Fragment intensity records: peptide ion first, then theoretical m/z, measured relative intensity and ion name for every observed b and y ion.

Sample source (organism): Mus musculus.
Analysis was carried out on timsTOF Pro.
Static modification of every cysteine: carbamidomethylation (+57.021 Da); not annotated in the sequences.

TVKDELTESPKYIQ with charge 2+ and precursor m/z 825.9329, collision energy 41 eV
329.218 58 b_3
423.224 38 y_3
444.245 64 b_4
551.319 45 y_4
573.288 100 b_5
648.372 75 y_5
686.372 82 b_6
735.404 42 y_6
787.420 47 b_7
864.446 49 y_7
916.462 69 b_8
965.494 65 y_8
1003.494 55 b_9
1078.578 10 y_9

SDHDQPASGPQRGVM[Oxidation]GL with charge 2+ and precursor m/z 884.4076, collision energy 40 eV
336.159 48 y_3
340.125 34 b_3
455.152 22 b_4
583.211 100 b_5
680.263 42 b_6
751.301 51 b_7
838.333 34 b_8
873.461 30 y_8
895.354 12 b_9
930.483 25 y_9
1017.515 20 y_10
1088.552 33 y_11

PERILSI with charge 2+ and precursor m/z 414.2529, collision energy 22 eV
383.204 26 b_3
496.288 55 b_4
601.403 100 y_5
609.372 61 b_5
696.404 61 b_6
730.446 45 y_6

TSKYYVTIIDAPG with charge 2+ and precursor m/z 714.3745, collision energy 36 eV
359.156 26 y_4
472.240 62 y_5
480.245 65 b_4
585.324 100 y_6
643.309 53 b_5
742.377 71 b_6
843.425 67 b_7
956.509 31 b_8
1069.593 53 b_9

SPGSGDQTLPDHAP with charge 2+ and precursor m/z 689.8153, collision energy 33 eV
324.167 95 y_3
329.146 92 b_4
386.167 64 b_5
536.246 75 y_5
649.330 13 y_6
730.300 57 b_8
750.378 100 y_7
843.384 71 b_9
878.437 53 y_8
1050.485 25 y_10

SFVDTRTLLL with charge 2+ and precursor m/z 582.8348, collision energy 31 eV
334.176 25 b_3
615.419 24 y_5
706.352 25 b_6
716.466 14 y_6
807.400 38 b_7
831.493 54 y_7
920.484 63 b_8
930.562 100 y_8
1033.568 31 b_9
1077.630 12 y_9

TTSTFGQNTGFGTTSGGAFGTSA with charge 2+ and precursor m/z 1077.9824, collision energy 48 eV
391.182 65 b_4
482.225 54 y_5
595.272 37 b_6
610.283 59 y_7
667.305 54 y_8
723.331 46 b_7
754.337 46 y_9
837.374 100 b_8
855.384 46 y_10
938.421 49 b_9
995.443 31 b_10
1013.453 46 y_12

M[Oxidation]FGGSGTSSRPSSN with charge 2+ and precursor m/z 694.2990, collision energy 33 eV
295.111 71 b_2
352.133 42 b_3
404.178 43 y_4
409.154 49 b_4
496.186 59 b_5
553.208 100 b_6
560.279 71 y_5
647.311 86 y_6
654.255 64 b_7
734.343 60 y_7
741.287 52 b_8
835.390 39 y_8
892.412 64 y_9
979.444 77 y_10
984.420 19 b_10
1036.465 69 y_11
1093.487 20 y_12

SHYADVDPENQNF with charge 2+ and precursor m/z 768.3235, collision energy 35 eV
388.162 25 b_3
408.188 30 y_3
459.199 41 b_4
522.231 30 y_4
574.226 52 b_5
651.273 28 y_5
673.294 90 b_6
748.326 79 y_6
788.321 100 b_7
863.353 58 y_7
885.374 42 b_8
962.421 25 y_8
1014.416 52 b_9
1077.448 24 y_9

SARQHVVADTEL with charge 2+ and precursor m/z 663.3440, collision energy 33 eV
315.178 19 b_3
362.192 22 y_3
443.236 67 b_4
477.219 44 y_4
548.256 37 y_5
580.295 67 b_5
647.325 46 y_6
679.363 99 b_6
746.393 33 y_7
778.432 100 b_7
849.469 32 b_8
883.452 32 y_8
964.496 61 b_9
1065.544 15 b_10

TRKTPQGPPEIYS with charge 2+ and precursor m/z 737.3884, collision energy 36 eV
487.299 27 b_4
511.240 100 y_4
608.293 70 y_5
705.345 63 y_6
712.410 85 b_6
762.367 20 y_7
769.432 53 b_7
963.537 11 b_9
1092.580 26 b_10